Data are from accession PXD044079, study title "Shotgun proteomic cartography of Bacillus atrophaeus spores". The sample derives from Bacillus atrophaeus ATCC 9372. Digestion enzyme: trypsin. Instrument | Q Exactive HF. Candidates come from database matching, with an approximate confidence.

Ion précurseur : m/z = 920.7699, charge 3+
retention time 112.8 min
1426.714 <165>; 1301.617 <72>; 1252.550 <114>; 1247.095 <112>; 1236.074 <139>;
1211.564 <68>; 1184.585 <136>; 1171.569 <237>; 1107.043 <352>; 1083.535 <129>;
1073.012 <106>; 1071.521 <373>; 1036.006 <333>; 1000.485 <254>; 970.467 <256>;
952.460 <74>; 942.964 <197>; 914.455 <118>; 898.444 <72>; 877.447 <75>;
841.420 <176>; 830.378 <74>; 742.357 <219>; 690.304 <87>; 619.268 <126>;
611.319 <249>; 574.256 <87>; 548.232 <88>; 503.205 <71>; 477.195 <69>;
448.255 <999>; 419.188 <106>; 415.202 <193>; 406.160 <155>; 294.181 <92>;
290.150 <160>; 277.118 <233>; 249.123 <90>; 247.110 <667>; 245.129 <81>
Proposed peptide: AAFEEAAADMGGRAEVTIEVMYPGFK
Estimated confidence: high
Modifications: none
Formula: C122H186N30O39S2
Calculated mass: 2759.2935 Da
Backbone bonds with an ion: 16 of 25
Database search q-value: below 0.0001
Taxon: Bacillus atrophaeus
Observed mass: 2759.288 Da
Identified fragments: 249.123 -> internal FE-CO, 277.118 -> internal FE, 290.150 -> b3, 294.181 -> y2, 406.160 -> internal FEE, 419.188 -> b4, 448.255 -> y4, 477.195 -> internal AFEE, 548.232 -> b5, 611.319 -> y5, 619.268 -> b6, 690.304 -> b7, 742.357 -> y6, 830.378 -> b17-H2O^2+, 841.420 -> y7, 877.447 -> y16^2+, 942.964 -> y17^2+, 952.460 -> y8-H2O, 970.467 -> y8, 1000.485 -> y18^2+, 1036.006 -> y19^2+, 1071.521 -> y20^2+, 1083.535 -> y9, 1107.043 -> y21^2+, 1171.569 -> y22^2+, 1184.585 -> y10, 1236.074 -> y23^2+